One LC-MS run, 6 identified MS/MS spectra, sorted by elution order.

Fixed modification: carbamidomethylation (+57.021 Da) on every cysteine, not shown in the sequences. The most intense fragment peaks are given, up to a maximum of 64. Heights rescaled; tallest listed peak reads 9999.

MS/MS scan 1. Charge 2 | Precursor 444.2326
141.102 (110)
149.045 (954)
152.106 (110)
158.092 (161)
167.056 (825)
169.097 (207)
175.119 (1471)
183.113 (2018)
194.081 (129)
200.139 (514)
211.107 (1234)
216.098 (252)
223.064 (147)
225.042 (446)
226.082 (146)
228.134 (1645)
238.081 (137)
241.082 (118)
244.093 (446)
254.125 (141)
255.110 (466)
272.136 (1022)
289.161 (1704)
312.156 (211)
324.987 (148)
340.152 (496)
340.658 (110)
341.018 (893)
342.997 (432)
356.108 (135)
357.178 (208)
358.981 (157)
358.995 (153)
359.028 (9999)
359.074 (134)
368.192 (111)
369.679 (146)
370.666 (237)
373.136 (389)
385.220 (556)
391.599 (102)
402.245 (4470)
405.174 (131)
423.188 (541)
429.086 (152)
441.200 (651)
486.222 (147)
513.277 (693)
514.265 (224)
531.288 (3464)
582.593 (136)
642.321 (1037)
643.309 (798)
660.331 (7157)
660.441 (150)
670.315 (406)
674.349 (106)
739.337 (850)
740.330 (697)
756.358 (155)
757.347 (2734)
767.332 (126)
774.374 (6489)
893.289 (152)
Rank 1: LNEELNR
P(correct): 0.99
Matched peaks: 660.331 y5 | 774.374 y6 | 402.245 y3 | 531.288 y4 | 757.347 y6-17 | 289.161 y2 | 228.134 b2 | 175.119 y1 | 211.107 b2-17 | 642.321 y5-18 | 272.136 y2-17 | 643.309 y5-17 | 513.277 y4-18 | 385.220 y3-17 | 200.139 a2 | 340.152 b3-17 | 244.093 internal-NE | 373.136 internal-NEE | 216.098 internal-NE-28 | 514.265 y4-17 | 357.178 b3 | 158.092 y1-17 | 756.358 y6-18 | 486.222 b4 | 226.082 internal-NE-18

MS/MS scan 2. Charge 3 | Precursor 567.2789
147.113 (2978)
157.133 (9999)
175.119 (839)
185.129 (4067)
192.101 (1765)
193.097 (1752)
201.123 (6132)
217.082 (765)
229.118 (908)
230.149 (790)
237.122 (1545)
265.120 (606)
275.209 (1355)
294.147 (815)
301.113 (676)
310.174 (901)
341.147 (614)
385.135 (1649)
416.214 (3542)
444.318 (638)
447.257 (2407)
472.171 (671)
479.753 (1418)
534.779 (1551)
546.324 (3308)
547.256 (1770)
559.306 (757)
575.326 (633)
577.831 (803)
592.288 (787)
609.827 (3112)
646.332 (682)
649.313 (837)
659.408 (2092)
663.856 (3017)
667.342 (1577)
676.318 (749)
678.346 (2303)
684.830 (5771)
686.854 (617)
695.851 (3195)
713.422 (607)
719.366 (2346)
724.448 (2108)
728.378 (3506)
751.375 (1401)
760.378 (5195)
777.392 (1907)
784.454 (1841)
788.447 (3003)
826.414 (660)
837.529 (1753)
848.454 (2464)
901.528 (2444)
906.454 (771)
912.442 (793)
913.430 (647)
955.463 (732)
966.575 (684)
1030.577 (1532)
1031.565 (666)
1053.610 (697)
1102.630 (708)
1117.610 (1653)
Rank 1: YTGM[+15.9949]EADGSLLVGDKK
P(correct): 0.99
Matched peaks: 760.378 y15-17^2+ | 546.324 y5 | 147.113 y1 | 447.257 y4 | 659.408 y6 | 237.122 a2 | 275.209 y2 | 294.147 a3 | 1102.630 y11 | 1031.565 y10 | 265.120 b2

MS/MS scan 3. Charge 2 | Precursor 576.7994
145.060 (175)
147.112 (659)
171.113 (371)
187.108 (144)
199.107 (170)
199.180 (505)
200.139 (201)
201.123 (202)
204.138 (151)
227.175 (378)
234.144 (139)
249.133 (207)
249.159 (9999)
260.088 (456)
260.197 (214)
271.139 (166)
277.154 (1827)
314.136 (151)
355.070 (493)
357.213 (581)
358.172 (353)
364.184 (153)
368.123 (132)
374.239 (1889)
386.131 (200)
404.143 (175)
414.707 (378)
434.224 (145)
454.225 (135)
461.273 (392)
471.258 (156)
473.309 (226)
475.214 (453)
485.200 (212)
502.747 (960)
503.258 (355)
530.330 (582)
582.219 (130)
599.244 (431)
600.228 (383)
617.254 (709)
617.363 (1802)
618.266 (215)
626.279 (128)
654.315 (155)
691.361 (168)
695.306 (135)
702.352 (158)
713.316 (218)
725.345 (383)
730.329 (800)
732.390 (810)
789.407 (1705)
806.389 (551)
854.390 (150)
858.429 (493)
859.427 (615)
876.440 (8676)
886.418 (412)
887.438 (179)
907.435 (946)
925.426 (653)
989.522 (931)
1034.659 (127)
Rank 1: YLSGDSGVNIK
P(correct): 0.99
Matched peaks: 249.159 a2 | 876.440 y9 | 374.239 y3 | 277.154 b2 | 617.363 y6 | 789.407 y8 | 989.522 y10 | 732.390 y7 | 147.112 y1 | 530.330 y5 | 357.213 y3-17 | 858.429 y9-18 | 260.088 internal-SGD | 358.172 internal-SGVN | 473.309 y4 | 260.197 y2 | 201.123 internal-LS | 145.060 internal-SG | 271.139 internal-GVN | 364.184 b3

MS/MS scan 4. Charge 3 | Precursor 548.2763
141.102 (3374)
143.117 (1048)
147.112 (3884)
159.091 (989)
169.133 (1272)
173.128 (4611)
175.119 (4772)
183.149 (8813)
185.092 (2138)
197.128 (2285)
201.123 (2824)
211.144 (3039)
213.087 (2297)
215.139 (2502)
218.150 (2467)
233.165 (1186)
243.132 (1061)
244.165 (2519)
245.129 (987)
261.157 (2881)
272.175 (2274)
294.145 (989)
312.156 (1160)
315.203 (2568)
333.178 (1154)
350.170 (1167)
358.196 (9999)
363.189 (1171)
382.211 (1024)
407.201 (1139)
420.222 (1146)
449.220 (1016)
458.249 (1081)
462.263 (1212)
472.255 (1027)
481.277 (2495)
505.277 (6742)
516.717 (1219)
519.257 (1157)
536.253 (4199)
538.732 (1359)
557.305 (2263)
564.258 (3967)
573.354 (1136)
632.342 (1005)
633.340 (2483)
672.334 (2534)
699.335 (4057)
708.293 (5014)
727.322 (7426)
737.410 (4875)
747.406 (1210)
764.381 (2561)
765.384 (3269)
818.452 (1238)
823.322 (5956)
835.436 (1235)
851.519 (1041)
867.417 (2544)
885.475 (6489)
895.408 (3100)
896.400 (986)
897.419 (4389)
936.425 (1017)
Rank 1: MREFYPALEPFNK with an M+1 precursor
P(correct): 0.90
Matched peaks: 727.322 b5 | 505.277 y4 | 564.258 b4 | 147.112 y1 | 895.408 b7 | 261.157 y2 | 867.417 a7 | 818.452 y7 | 747.406 y6 | 458.249 y8^2+

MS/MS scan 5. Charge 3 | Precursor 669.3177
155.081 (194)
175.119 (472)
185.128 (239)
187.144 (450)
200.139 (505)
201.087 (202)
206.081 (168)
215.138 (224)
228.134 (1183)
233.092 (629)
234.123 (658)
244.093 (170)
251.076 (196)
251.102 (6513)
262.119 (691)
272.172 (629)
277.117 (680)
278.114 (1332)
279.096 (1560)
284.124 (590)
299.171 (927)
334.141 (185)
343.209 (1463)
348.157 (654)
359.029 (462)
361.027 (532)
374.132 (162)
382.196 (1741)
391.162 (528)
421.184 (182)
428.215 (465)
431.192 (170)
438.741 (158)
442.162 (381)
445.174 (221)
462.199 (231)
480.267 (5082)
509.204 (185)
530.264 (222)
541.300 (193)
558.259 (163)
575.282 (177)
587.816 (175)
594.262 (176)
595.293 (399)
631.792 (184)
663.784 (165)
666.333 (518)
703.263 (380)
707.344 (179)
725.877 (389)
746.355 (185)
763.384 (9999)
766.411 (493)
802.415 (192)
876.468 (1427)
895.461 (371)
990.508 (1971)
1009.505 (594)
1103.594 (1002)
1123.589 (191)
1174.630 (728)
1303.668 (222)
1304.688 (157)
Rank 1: DYYNFEALNIPADHPAR
P(correct): 0.99
Matched peaks: 763.384 y7 | 251.102 a2 | 480.267 y4 | 990.508 y9 | 382.196 y7^2+ | 279.096 b2 | 343.209 y3 | 876.468 y8 | 278.114 internal-YN | 228.134 internal-LN | 1103.594 y10 | 299.171 internal-ALN | 1174.630 y11 | 262.119 internal-NF | 277.117 internal-FE | 234.123 internal-NF-28 | 348.157 internal-FEA | 284.124 internal-PAD | 391.162 internal-NFE | 666.333 y6 | 200.139 internal-LN-28 | 175.119 y1 | 428.215 internal-EALN | 595.293 y5 | 725.877 y13^2+ | 442.162 b3 | 703.263 b5 | 185.128 internal-AL | 462.199 internal-NFEA | 1303.668 y12 | 201.087 internal-EA | 746.355 y7-17 | 421.184 internal-PADH | 587.816 y11^2+ | 438.741 y8^2+

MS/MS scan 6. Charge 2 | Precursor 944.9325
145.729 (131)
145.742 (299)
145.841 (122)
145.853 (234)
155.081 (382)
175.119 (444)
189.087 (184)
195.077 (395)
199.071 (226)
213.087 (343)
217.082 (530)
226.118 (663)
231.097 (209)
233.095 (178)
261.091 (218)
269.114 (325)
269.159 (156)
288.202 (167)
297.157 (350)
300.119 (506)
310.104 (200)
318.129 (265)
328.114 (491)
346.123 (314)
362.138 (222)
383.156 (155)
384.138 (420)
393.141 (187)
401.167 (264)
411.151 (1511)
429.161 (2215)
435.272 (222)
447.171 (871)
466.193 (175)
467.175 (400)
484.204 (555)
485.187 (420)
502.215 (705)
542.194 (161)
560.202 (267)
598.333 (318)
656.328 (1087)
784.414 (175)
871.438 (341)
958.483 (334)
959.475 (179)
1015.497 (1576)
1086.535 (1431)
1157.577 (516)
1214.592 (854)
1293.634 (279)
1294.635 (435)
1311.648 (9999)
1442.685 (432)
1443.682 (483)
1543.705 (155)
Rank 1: ETDTMPGAAGSSWYFLR
P(correct): 0.99
Matched peaks: 1311.648 y12 | 429.161 b4-18 | 1015.497 y8 | 1086.535 y9 | 656.328 y12^2+ | 447.171 b4 | 1214.592 y11 | 226.118 internal-PGA | 217.082 internal-TD | 1157.577 y10 | 328.114 b3-18 | 1443.682 y13 13C | 175.119 y1 | 1294.635 y12-18 13C | 1442.685 y13 | 155.081 internal-PG | 297.157 internal-PGAA | 213.087 b2-18 | 871.438 y6 | 958.483 y7 | 598.333 y4 | 346.123 b3 | 1293.634 y12-18 | 560.202 b5-18 | 318.129 a3 | 199.071 internal-TD-18 | 435.272 y3 | 231.097 b2 | 189.087 internal-TD-28 | 233.095 internal-TM | 784.414 y5 | 288.202 y2

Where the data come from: Recorded for this sample: organism: Bdellovibrio bacteriovorus; material: cells; extract: whole cell extract; method: Q Exactive, HCD, 120 min gradient. The protease used was trypsin. Dissociation method: HCD.